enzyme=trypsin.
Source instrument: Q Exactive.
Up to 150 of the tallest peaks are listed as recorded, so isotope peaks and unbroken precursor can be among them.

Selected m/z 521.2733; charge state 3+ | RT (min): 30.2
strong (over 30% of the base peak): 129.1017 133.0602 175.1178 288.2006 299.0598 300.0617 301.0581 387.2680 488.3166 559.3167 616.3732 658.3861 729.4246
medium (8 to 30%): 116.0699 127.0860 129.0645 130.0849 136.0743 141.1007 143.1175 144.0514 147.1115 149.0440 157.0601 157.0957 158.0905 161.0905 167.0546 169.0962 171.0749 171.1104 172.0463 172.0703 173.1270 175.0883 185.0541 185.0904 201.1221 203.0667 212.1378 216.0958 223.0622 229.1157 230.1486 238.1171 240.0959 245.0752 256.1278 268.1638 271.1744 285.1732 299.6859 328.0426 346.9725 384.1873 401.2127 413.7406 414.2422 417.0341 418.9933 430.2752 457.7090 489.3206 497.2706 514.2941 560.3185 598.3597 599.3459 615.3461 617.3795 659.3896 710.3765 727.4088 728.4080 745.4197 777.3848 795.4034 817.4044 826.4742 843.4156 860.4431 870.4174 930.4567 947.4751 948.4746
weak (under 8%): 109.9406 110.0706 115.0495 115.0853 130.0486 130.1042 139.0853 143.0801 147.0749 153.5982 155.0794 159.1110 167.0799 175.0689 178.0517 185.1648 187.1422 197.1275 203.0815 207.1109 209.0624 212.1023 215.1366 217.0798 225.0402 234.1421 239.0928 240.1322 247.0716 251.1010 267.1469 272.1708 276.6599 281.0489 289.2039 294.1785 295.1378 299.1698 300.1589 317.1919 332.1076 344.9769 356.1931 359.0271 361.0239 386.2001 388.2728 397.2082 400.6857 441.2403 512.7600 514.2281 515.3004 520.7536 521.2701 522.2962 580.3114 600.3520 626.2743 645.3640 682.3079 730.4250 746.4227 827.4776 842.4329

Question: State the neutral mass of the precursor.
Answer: It comes to 1560.798 Da, via (m/z − 1.00728) × 3.

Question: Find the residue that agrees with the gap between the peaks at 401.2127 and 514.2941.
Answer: gap=113.0814; residue=leucine or isoleucine (L/I); residue mass=113.0841

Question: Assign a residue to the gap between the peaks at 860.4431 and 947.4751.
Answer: Here the gap is 87.0320, a match for serine (S) with its residue mass of 87.0320.

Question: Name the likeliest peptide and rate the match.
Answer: TKGNLTSDEQTVLR (probable, 95%)

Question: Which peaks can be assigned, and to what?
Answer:
ion	m/z
y4	488.3166
y1	175.1178
y5	616.3732
y2	288.2006
y3	387.2680
y5-NH3	599.3459
y8	947.4751
b5	514.2941
y6	745.4197
b8	817.4044
y4 13C	489.3206
y5-H2O	598.3597
y7	860.4431
y2-NH3	271.1744
b5-NH3	497.2706
b2	230.1486
y5-H2O(2+)	299.6859
b4	401.2127
y8 13C	948.4746
y6-H2O	727.4088
y5 13C	617.3795
y1-NH3	158.0905
b4-NH3	384.1873
y7-NH3	843.4156
b2-H2O	212.1378
y8-NH3	930.4567
b6	615.3461
y3 13C	388.2728
y5-NH3 13C	600.3520
internal-GNLT	386.2001
b5 13C	515.3004
y6 13C	746.4227
y7-H2O	842.4329
y2 13C	289.2039
b6-H2O(2+)	299.1698
internal-SDE	332.1076
b8-NH3(2+)	400.6857

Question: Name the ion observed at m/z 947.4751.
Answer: The peak at m/z 947.4751 comes from y8, that is, the last 8 residues (SDEQTVLR), charge 1+.

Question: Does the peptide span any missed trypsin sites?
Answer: 1 in total, after K2.